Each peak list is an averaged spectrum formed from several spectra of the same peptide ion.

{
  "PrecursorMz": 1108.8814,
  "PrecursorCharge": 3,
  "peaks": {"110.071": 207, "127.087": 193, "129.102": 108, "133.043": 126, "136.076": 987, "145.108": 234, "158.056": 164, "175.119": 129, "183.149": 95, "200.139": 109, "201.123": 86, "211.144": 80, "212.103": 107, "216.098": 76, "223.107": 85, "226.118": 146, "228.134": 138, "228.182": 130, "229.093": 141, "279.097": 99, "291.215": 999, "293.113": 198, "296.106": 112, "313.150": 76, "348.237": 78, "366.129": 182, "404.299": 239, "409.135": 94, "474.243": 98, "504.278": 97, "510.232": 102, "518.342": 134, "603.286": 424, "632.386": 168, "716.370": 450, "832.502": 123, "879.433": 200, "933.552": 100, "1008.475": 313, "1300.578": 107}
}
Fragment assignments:
ion	m/z
y1 +K(itraq4)	291.215
y2 +I	404.299
y3 +N	518.342
y4 +N	632.386
y6 +SL	832.502
y7 +T	933.552
b3 +(itraq4)-NTN	474.243
b4 +E	603.286
b5 +L	716.370
b6 +Y	879.433
b7 +E	1008.475
b9 +YE	1300.578
internal NL-CO	200.139
internal SL	201.123
internal TN	216.098
internal NL	228.134
internal NN	229.093
internal YE	293.113
imm. C(cam)	133.043
imm. Y	136.076
cleaved tag	145.108
Top hit: (itraq4)-NTNELYEYEIC(cam)YLGSNGNLTSLNNIK(itraq4)
Assignment confidence: good
PTMs: an iTRAQ 4-plex tag on the N-terminus, carbamidomethylation on C11 and an iTRAQ 4-plex tag on K26
Elemental formula: C139[13C]6H226N36[15N]2O49S
Calculated mass: 3323.6224 Da
Intensity explained: 70%
Stretches of unproven order: N1-N3, Y8-E9, I10-L19, S21-L22

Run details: Sample: Plasmodium falciparum. How were the ions fragmented? By HCD.